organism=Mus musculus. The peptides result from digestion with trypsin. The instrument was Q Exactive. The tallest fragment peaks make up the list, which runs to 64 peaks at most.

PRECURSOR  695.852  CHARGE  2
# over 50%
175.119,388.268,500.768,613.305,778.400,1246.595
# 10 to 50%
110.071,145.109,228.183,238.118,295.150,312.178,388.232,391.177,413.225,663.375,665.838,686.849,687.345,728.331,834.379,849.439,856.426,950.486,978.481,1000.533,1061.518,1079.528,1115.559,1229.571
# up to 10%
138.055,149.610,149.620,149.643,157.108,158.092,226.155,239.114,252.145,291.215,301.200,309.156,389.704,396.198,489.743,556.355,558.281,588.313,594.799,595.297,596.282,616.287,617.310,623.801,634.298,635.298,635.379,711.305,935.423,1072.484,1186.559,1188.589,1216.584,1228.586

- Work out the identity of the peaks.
  y1+ +R at 175.119 | y2+ +H at 312.178 | y3+ +T at 413.225 | y5+ +AE at 613.305 | y6+ +D at 728.331 | y7+ +K(+144.10) at 1000.533 | y7++ at 500.768 | y8+ +D at 1115.559 | y8++ at 558.281 | b2+ +(+144.10)-MD at 391.177 | b3+ +K(+144.10) at 663.375 | b4+ +D at 778.400 | b4++ at 389.704 | b5+ +A at 849.439 | b6+ +E at 978.481 | b6++ at 489.743 | b7+ +T at 1079.528 | b8+ +H at 1216.584 | y1-H2O+ at 157.108 | y1-NH3+ at 158.092 | y2-NH3+ at 295.150 | y3-NH3+ at 396.198 | y5-H2O+ at 595.297 | y5-NH3+ at 596.282 | y6-NH3+ at 711.305 | b7-H2O+ at 1061.518 | a3+ at 635.379 | a6+ at 950.486 | a8+ at 1188.589 | prec-H2O++ at 686.849 | prec-NH3++ at 687.345 | int(TH) at 239.114 | int(DK(+144.10)) at 388.232 | int(K(+144.10)DAE) at 588.313 | immonium H at 110.071 | cleaved tag at 145.109

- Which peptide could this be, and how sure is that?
  (+144.10)-MDK(+144.10)DAETHR [confident, 99%]

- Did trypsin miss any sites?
  1 missed: after K3.

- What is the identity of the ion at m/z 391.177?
  mz=391.177; ion=b2+; description=the first 2 residues (MD), charge 1+